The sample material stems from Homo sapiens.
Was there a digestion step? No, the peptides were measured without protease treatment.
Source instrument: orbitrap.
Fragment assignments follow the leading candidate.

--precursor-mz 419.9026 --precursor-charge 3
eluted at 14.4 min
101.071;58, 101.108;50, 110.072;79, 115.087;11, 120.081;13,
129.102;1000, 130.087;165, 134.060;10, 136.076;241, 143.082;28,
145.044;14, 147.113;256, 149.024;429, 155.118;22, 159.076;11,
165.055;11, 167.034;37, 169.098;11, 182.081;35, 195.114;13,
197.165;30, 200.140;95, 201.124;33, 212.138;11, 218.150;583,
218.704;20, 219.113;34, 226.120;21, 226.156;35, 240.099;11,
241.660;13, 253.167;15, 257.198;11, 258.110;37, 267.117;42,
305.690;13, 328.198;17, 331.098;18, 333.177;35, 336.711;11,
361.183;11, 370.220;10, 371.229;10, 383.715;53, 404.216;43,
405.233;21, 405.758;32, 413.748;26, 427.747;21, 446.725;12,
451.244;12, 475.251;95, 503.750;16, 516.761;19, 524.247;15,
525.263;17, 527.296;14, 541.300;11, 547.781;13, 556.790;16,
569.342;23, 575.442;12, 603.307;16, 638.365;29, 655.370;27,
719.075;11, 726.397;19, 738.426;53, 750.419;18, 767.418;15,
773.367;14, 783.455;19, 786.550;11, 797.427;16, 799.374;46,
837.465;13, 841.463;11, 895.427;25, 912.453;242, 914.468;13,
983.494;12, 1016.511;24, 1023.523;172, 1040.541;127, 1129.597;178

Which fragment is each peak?
mz,ion
147.113,y1
218.150,y2
333.177,y3
404.216,y4
475.251,y5
603.307,y6
1016.511,y9
1129.597,y10
328.198,b5++
783.455,b6
427.747,b7++
1040.541,b9
129.102,y1-H2O
130.087,y1-NH3
200.140,y2-H2O
201.124,y2-NH3
556.790,y10-NH3++
638.365,b5-NH3
383.715,b6-NH3++
837.465,b7-NH3
1023.523,b9-NH3
547.781,b10-NH3++
101.108,a1
258.110,internal AAD
527.296,internal LREQ
101.071,immonium Q

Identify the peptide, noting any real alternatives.
* KLREQQAADAK	very high